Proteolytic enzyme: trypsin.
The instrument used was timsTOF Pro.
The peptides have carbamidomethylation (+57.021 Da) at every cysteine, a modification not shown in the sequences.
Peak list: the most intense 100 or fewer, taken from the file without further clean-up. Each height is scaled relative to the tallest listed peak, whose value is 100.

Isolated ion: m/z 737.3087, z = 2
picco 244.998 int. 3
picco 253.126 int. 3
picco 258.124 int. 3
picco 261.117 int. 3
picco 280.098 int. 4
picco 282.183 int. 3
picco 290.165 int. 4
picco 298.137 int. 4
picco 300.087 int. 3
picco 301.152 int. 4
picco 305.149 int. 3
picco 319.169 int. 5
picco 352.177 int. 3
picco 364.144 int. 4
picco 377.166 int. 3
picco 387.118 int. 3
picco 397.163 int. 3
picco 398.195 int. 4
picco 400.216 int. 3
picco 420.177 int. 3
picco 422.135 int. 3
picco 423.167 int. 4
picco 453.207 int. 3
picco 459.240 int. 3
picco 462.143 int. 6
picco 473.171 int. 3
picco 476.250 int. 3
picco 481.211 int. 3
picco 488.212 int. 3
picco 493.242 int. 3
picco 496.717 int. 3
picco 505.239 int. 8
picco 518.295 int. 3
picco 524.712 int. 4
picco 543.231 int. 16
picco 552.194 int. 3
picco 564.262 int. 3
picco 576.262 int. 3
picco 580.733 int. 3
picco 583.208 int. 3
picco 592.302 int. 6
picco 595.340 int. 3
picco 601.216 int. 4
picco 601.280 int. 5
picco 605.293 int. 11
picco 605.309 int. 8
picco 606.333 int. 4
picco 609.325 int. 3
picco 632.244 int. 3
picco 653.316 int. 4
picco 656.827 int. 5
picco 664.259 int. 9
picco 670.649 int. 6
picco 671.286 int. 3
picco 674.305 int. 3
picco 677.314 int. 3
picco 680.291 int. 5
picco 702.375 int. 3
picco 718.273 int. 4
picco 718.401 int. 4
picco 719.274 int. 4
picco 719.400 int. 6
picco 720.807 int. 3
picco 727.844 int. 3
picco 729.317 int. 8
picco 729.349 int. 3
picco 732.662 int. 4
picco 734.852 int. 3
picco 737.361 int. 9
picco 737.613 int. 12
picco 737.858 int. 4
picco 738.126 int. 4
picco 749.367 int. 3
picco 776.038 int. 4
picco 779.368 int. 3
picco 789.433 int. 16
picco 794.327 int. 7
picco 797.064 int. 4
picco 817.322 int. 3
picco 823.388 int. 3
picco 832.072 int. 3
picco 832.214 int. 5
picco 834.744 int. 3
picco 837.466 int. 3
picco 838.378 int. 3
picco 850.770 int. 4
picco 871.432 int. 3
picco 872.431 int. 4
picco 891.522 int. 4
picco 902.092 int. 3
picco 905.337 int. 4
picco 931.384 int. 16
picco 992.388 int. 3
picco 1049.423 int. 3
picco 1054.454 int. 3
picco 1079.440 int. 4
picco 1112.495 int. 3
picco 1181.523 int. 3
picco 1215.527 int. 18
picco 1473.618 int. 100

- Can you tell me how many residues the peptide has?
  12 amino acid residues.

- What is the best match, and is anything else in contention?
  (pyro)-QFHFHWGSSDDK (0.95)

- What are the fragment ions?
  377.166 y3; 496.717 b8-H2O 2+; 543.231 b4; 664.259 b11 2+; 680.291 b5; 794.327 y7; 931.384 y8; 1079.440 b9-H2O; 1215.527 y10; 1473.618 prec

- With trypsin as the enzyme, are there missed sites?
  Missed sites: 0.

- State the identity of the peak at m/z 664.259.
  Ion: b11 2+. m/z: 664.259. Corresponds to the first 11 residues (QFHFHWGSSDD), charge 2+.